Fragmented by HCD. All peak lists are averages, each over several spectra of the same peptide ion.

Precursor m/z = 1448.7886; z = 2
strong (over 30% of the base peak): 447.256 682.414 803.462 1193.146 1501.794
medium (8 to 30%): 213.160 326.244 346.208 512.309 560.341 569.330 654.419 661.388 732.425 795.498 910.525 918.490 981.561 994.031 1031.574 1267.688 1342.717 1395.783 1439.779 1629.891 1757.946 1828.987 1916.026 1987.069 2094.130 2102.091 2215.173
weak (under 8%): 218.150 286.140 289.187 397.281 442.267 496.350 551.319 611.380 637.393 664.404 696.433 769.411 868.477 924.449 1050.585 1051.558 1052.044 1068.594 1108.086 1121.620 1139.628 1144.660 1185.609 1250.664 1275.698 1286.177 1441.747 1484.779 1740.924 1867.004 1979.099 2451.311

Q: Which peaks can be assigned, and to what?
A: y2 at 218.150; y3 at 289.187; y4 at 346.208; y5 at 447.256; y6 at 560.341; y7 at 661.388; y8 at 732.425; y9 at 803.462; y10 at 918.490; y11 at 1031.574; y12 at 1144.660; y13 at 1275.698; y15 at 1501.794; y16 at 1629.891; y17 at 1757.946; y18 at 1828.987; y19 at 1916.026; y20 at 1987.069; y20++ at 994.031; y21 at 2102.091; y22 at 2215.173; y22++ at 1108.086; y24++ at 1193.146; y25++ at 1250.664; y26++ at 1286.177; y27++ at 1342.717; b2 at 213.160; b3 at 326.244; b4 at 397.281; b5 at 512.309; b6 at 569.330; b7 at 682.414; b8 at 795.498; b9 at 910.525; b10 at 981.561; b11 at 1068.594; b12 at 1139.628; b13 at 1267.688; b14 at 1395.783; b19 at 1979.099; b20 at 2094.130; y15-NH3 at 1484.779; y17-NH3 at 1740.924; b6-H2O at 551.319; b7-H2O at 664.404; b11-H2O at 1050.585; b12-H2O at 1121.620; a7 at 654.419; precursor-H2O++ at 1439.779; DGL internal at 286.140

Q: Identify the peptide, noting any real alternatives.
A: LVLADGLIDASAQKPEMIIDAATLTGAAK
Conf.: 0.99